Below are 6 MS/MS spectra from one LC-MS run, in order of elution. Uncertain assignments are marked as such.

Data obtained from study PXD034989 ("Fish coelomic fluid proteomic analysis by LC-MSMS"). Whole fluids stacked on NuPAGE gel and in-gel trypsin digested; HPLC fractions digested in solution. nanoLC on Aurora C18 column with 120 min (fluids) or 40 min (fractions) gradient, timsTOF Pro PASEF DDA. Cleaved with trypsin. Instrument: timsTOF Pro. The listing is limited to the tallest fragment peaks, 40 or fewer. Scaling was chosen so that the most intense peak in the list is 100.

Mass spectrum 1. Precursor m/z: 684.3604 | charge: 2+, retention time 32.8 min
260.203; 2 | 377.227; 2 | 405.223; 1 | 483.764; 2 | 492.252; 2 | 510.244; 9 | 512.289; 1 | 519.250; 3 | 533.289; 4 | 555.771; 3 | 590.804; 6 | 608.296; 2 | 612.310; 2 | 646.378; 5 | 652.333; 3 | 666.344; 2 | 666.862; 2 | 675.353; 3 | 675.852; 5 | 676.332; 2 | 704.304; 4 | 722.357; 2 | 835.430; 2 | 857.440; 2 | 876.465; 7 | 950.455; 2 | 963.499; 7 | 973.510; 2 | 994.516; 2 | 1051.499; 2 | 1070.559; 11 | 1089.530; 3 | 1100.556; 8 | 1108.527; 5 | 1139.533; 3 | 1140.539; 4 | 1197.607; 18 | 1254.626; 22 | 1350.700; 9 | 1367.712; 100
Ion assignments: precursor+ at 1367.712, y(12)+ at 1254.626, y(11)+ at 1197.607, b(10)-H2O++ at 510.244, y(10)+ at 1100.556, y(8)+ at 876.465, y(9)+ at 963.499, precursor-NH3++ at 675.852, b(11)+ at 1108.527, y(6)+ at 646.378, y(5)+ at 533.289, precursor-H2O++ at 675.353, b(10)++ at 519.250, b(8)+ at 835.430, a(4)+ at 377.227, b(9)+ at 950.455, b(5)+ at 492.252, b(4)+ at 405.223
Proposed sequence: LGPHSTEIDSALK
ID confidence: near certain
Elemental formula: C59H98N16O21; Monoisotopic mass: 1366.7092 Da; Intensity explained: 75%

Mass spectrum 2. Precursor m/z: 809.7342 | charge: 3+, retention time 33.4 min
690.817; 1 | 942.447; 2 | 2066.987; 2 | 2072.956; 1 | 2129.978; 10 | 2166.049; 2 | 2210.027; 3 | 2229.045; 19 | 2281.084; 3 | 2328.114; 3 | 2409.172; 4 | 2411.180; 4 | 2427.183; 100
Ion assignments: precursor+ at 2427.183, y(20)+ at 2229.045, y(19)+ at 2129.978, y(21)+ at 2328.114, b(21)+ at 2281.084, b(20)+ at 2166.049, y(8)+ at 942.447, b(19)+ at 2066.987, y(18)+ at 2072.956
Proposed sequence: VVVGEHNTLVNEGHEVTHDVDK
ID confidence: very likely
Elemental formula: C103H163N31O37; Monoisotopic mass: 2426.1826 Da; Intensity explained: 92%

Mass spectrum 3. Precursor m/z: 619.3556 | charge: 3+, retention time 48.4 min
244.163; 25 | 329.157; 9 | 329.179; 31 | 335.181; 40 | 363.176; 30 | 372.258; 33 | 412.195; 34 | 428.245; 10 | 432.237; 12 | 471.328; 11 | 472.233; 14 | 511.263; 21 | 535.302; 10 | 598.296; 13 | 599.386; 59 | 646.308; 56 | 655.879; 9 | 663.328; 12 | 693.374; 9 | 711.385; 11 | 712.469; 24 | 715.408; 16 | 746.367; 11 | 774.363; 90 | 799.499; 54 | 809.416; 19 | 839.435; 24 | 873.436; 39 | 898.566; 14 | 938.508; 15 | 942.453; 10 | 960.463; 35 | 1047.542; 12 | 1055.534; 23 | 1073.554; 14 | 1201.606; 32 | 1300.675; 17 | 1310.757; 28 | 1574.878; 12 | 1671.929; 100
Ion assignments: y(15)+ at 1671.929, y(5)+ at 599.386, internal PGAHPW at 646.308, y(7)+ at 799.499, internal PWQ at 412.195, y(3)+ at 372.258, internal SIQ at 329.179, internal PGAH at 363.176, y(2)+ at 244.163, y(6)+ at 712.469, internal PWQV at 511.263, y(12)-NH3++ at 715.408, y(8)+ at 898.566, internal PWQVS at 598.296, y(14)+ at 1574.878, y(4)+ at 471.328, internal PWQVSI at 711.385, b(13)++ at 693.374
Proposed sequence: AIPGAHPWQVSIQVKPK
ID confidence: near certain
Elemental formula: C87H138N24O21; Monoisotopic mass: 1855.0468 Da; Intensity explained: 53%; Source protein: trypsin (LOC109106286, A0A8C1LFM7)

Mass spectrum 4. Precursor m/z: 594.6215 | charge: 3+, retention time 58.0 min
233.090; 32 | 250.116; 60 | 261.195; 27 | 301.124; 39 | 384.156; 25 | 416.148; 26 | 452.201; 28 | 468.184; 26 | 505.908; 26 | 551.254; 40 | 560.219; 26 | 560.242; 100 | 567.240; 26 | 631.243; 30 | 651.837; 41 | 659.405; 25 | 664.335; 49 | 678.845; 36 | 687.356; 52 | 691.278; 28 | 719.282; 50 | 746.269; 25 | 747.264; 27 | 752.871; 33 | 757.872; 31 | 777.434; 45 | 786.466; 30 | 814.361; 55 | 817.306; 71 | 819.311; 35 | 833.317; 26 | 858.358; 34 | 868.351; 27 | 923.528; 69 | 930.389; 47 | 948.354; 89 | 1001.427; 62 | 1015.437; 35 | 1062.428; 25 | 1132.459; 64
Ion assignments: y(8)+ at 923.528, a(2)+ at 250.116, y(12)++ at 687.356, y(11)++ at 651.837, y(12)-NH3++ at 678.845, y(13)++ at 752.871, y(7)+ at 786.466
Proposed sequence: NYMADTYHNDIALIK
ID confidence: very likely
Elemental formula: C79H120N20O25S; Monoisotopic mass: 1780.8454 Da; Intensity explained: 20%

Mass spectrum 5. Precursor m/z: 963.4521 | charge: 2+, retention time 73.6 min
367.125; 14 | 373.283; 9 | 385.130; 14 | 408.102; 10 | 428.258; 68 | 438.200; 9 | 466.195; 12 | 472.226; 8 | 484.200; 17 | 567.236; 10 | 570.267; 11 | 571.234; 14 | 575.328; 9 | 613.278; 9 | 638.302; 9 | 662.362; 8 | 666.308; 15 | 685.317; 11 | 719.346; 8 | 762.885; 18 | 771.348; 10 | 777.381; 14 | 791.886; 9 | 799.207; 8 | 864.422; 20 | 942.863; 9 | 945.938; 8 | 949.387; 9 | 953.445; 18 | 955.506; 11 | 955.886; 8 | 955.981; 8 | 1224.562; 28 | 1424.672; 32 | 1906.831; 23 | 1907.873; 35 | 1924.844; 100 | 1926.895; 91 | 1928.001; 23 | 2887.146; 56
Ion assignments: y(4)+ at 428.258, y(13)+ at 1424.672, y(11)+ at 1224.562, y(8)+ at 864.422, b(5)-H2O+ at 484.200, y(7)+ at 777.381, b(6)-H2O+ at 571.234, b(4)-H2O+ at 385.130, b(8)-H2O+ at 771.348, b(9)+ at 949.387, y(5)+ at 575.328, y(6)+ at 662.362
Proposed sequence: EGESVSISC(cam)LSDSFPVGR
ID confidence: very likely
Elemental formula: C80H128N22O31S; Monoisotopic mass: 1924.8837 Da; Intensity explained: 30%

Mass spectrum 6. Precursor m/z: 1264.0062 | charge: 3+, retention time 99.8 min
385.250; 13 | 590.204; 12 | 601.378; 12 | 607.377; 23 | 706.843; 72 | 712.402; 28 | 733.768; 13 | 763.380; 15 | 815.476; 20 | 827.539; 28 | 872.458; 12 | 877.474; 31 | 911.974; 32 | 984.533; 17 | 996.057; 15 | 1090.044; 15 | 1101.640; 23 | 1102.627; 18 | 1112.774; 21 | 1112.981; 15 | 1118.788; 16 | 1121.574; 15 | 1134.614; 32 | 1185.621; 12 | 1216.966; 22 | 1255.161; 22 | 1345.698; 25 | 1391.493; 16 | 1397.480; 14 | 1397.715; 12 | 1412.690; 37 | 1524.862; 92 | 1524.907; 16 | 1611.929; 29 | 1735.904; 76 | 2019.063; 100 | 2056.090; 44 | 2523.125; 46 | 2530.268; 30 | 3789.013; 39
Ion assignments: y(19)+ at 2019.063, y(16)+ at 1735.904, y(13)++ at 706.843, y(13)+ at 1412.690, y(17)++ at 911.974, b(15)+ at 1611.929, internal PVSPLL at 607.377, b(10)+ at 1101.640, b(14)+ at 1524.907, y(20)++ at 1090.044, y(14)++ at 763.380
Proposed sequence: YILPLIIM(ox)GAPVQVSC(cam)PVSPLLPTVSC(cam)FSSGMIVK
ID confidence: toss-up